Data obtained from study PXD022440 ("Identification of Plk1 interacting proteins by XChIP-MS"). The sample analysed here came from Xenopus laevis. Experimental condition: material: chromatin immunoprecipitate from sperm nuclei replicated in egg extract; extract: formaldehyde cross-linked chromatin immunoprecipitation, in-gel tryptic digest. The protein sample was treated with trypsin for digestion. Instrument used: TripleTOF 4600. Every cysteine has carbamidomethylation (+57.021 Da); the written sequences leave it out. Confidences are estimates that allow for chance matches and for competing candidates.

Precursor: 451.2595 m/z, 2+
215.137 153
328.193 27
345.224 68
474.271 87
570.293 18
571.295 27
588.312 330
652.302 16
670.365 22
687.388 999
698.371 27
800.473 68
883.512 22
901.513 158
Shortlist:
- TLVNEGIR: very strong
PTMs: none
Elemental formula: C38H68N12O13
Calculated monoisotopic mass: 900.5029 Da
Matched intensity: 97%
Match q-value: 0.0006
Source protein: Mitochondrial carnitine/acylcarnitine carrier protein (slc25a20.L, Q7ZTP9)
Precursor neutral mass: 900.504 Da
Order not shown by the fragments: G6-R8
Fragment annotation: b2 (215.14), y3-NH3 (328.19), y3 (345.22), y4 (474.27), y5-H2O (570.29), y5-NH3 (571.30), y5 (588.31), y6-NH3 (670.37), y6 (687.39), y7 (800.47), precursor (901.51)